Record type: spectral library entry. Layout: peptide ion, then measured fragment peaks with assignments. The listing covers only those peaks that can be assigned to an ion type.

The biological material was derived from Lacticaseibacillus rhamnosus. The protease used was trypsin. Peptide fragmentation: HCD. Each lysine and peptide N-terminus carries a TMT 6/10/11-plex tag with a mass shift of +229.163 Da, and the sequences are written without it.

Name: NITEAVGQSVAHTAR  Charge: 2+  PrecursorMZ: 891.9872
175.119	31	y1
230.170	90	whole tag
344.213	71	b1
429.304	48	a2
457.298	44	b2
558.346	25	b3
687.390	46	b4
758.429	49	b5
857.498	50	b6
882.982	42	prec-18^2
883.484	100	prec-17^2
926.475	81	y9
1096.591	40	y11
1225.633	30	y12
1326.686	43	y13
ID confidence: 99%